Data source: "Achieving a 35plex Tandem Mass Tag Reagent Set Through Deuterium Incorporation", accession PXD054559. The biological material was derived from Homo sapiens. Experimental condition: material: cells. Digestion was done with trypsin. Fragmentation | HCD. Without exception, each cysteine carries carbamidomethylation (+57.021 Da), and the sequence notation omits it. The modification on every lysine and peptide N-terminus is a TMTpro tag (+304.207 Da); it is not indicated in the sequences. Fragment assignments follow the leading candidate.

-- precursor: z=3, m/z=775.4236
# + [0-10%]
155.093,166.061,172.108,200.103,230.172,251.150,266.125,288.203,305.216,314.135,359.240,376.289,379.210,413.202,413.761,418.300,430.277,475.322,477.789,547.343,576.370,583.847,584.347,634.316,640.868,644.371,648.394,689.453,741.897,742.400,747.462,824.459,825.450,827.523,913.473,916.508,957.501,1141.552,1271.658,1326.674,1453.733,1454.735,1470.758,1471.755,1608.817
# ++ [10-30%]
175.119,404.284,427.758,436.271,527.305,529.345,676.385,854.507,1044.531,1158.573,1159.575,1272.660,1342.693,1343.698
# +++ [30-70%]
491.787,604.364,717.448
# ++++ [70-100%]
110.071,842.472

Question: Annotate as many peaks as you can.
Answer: {"175.119": "y1 +R", "288.203": "y2 +L", "359.240": "y3 +A", "430.277": "y4 +A", "529.345": "y5 +V", "644.371": "y6 +D", "842.472": "y8 +PT", "957.501": "y9 +D", "1044.531": "y10 +S", "1158.573": "y11 +N", "1271.658": "y12 +L", "1342.693": "y13 +A", "1470.758": "y14 +Q", "404.284": "b1 +V", "475.322": "b2 +A", "604.364": "b3 +E", "717.448": "b4 +I", "854.507": "b5 +H", "427.758": "b5^2+", "491.787": "b6^2+ +Q", "527.305": "b7^2+ +A", "583.847": "b8^2+ +L", "640.868": "b9^2+ +N", "741.897": "b11^2+ +SD", "824.459": "y8-H2O", "825.450": "y8-NH3", "1141.552": "y11-NH3", "1453.733": "y14-NH3", "376.289": "a1", "576.370": "a3", "689.453": "a4", "172.108": "internal QA-CO", "200.103": "internal QA", "251.150": "internal IH", "266.125": "internal HQ", "314.135": "internal DPT", "379.210": "internal IHQ", "413.202": "internal PTDV", "110.071": "imm(H)", "305.216": "intact tag", "584.347": "b8^2+ 13C", "742.400": "b11^2+ 13C", "1159.575": "y11 13C", "1272.660": "y12 13C", "1343.698": "y13 13C", "1454.735": "y14-NH3 13C", "1471.755": "y14 13C"}

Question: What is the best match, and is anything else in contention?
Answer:
- VAEIHQALNSDPTDVAALR 99%

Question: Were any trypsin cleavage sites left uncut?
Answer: Missed sites: 0.

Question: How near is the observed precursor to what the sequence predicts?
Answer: With a calculated m/z of 775.4225, the error comes to +1.4 ppm.